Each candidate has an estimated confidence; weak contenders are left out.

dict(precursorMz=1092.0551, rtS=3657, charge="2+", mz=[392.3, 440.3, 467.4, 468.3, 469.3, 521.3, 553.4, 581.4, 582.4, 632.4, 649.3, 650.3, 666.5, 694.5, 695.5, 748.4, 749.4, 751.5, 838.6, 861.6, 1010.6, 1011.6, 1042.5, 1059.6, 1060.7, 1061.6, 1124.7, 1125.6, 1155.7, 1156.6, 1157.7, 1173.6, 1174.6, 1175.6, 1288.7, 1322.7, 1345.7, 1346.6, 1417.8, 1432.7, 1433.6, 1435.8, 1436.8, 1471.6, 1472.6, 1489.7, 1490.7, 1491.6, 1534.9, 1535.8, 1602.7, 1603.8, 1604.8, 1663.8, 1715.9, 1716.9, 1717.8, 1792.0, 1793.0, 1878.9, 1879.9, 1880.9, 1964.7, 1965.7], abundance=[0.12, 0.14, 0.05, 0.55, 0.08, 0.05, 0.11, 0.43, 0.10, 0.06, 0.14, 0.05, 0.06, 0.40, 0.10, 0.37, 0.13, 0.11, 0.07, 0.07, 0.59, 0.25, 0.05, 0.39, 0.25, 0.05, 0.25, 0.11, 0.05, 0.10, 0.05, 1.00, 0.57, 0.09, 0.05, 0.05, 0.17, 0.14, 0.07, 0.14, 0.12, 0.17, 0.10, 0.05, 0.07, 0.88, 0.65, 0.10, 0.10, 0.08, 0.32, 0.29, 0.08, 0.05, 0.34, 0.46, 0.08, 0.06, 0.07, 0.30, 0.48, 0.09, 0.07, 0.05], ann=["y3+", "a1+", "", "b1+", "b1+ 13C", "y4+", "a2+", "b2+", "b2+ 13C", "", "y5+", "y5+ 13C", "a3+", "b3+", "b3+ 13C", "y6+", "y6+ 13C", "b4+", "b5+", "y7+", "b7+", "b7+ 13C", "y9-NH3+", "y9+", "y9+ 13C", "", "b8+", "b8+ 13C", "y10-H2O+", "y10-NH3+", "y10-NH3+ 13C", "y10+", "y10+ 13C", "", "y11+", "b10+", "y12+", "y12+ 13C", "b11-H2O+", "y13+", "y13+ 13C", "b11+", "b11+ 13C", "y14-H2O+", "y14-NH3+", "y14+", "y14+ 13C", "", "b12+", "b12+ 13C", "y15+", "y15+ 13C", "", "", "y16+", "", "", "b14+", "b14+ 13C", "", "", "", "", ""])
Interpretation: (itraq8)-YLIGSGDNPTIVQEGC(cam)R [very high]
Modified residues: an iTRAQ 8-plex tag on the N-terminus and carbamidomethylation on C16
Elemental formula: C86[13C]7H151N26[15N]O31S
Mass error: -1.8 ppm
Intensity explained: 84%
Backbone bonds with an ion: 13 of 16

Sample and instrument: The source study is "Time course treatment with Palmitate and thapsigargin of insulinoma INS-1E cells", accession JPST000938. The material is from Rattus rattus. Cleavage enzyme: trypsin. MS instrument: LTQ Orbitrap Velos | fragmentation: CID. Fragment masses are of low resolution, good to about 0.5 m/z.